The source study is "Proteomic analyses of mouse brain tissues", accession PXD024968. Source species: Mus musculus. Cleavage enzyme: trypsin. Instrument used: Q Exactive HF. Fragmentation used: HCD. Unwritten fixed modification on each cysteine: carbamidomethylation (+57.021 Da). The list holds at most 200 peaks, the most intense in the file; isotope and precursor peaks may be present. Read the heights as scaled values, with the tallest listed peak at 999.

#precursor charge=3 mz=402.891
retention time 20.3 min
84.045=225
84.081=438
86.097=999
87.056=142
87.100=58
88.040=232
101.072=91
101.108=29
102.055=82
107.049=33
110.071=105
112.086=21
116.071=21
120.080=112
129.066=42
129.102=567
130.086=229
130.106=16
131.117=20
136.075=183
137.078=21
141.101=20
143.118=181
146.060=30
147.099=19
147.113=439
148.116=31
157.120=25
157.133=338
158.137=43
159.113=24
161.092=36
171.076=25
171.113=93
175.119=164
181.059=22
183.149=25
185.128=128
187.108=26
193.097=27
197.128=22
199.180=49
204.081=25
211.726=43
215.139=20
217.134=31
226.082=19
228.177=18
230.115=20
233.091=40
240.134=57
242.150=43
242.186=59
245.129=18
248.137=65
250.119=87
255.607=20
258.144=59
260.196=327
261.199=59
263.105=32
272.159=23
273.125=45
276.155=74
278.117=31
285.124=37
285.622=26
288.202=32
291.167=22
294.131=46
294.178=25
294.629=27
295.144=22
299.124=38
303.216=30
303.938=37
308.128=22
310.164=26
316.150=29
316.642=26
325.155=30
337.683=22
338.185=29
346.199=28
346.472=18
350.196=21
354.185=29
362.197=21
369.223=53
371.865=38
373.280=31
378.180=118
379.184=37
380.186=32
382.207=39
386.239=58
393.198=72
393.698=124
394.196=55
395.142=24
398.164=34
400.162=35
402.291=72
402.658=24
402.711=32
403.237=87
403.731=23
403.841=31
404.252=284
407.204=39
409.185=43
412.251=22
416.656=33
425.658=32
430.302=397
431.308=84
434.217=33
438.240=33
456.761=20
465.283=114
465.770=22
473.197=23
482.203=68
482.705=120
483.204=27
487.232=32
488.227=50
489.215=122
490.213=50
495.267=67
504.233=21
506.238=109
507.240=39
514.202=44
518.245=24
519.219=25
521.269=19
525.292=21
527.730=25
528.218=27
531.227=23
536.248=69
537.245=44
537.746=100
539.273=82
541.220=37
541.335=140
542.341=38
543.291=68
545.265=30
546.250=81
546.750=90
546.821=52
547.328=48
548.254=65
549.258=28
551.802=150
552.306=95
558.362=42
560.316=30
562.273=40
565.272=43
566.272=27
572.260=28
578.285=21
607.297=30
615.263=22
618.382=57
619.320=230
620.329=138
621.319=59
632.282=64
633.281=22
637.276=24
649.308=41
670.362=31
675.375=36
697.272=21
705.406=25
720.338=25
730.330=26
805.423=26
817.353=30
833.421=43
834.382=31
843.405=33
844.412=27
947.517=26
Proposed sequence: NYRNTQGILK
Assignment confidence: 99%
PTMs: none; Formula: C52H87N17O16; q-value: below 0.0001; Observed mass: 1205.651 Da
Assignments: 147.11 [y1] | 260.20 [y2] | 373.28 [y3] | 430.30 [y4] | 558.36 [y5] | 465.28 [y8++] | 546.82 [y9++] | 278.12 [b2] | 434.22 [b3] | 548.25 [b4] | 649.31 [b5] | 325.16 [b5++] | 834.38 [b7] | 129.10 [y1-H2O] | 130.09 [y1-NH3] | 242.19 [y2-H2O] | 541.34 [y5-NH3] | 456.76 [y8-NH3++] | 531.23 [b4-NH3] | 632.28 [b5-NH3] | 316.15 [b5-H2O++] | 316.64 [b5-NH3++] | 817.35 [b7-NH3] | 409.19 [b7-NH3++] | 87.06 [a1] | 250.12 [a2] | 84.05 [Imm-Q-NH3] | 84.08 [Imm-K-NH3] | 86.10 [Imm-L/I] | 101.07 [Imm-Q] | 101.11 [Imm-K] | 112.09 [Imm-R-NH3] | 136.08 [Imm-Y] | 87.10 [Imm-L/I iso1] | 130.11 [y1-H2O iso1] | 137.08 [Imm-Y iso1] | 148.12 [y1 iso1] | 261.20 [y2 iso1] | 431.31 [y4 iso1] | 542.34 [y5-NH3 iso1] | 549.26 [b4 iso1] | 633.28 [b5-NH3 iso1]